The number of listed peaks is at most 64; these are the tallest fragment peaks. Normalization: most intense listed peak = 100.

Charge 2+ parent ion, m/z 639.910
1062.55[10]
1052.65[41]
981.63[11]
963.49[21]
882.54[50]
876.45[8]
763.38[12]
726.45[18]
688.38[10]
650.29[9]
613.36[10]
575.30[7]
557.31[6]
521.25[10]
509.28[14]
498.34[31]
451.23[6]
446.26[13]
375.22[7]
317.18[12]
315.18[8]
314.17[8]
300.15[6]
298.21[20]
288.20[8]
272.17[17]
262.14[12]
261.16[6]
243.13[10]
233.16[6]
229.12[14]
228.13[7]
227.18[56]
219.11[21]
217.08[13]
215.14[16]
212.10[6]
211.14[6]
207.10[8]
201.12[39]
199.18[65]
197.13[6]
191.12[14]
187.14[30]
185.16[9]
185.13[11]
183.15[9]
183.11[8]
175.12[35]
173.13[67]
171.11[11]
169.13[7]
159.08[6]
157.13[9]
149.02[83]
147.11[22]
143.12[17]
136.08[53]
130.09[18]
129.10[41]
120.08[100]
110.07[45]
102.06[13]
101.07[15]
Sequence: LIAVGVIDLLPR
Posterior probability: 99%
Mods: none | Formula: C60H107N15O15 | Calculated monoisotopic mass: 1277.8071 Da | Matched intensity: 27% | Bond coverage: 8 of 11 | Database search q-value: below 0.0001 | Order taken from the database: G5-V6
Fragment annotation: 175.12 [y1], 272.17 [y2], 498.34 [y4], 613.36 [y5], 726.45 [y6], 882.54 [y8], 1052.65 [y10], 227.18 [b2], 298.21 [b3], 199.18 [a2], 228.13 [int. AVG]
Likely also present: FAVSLLEAMSGR/2 at m/z 640.84, with 219.11 [b2], 521.25 [y5], 650.29 [y6], 763.38 [y7], 963.49 [y9]

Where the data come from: Material from Schistosoma mansoni was analysed. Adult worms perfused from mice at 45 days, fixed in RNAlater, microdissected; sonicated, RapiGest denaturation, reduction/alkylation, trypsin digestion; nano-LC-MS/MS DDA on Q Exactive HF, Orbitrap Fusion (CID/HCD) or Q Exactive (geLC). The sample: material: male head; time: adult, 45 days after mouse infection; sex: male. For digestion, trypsin was used.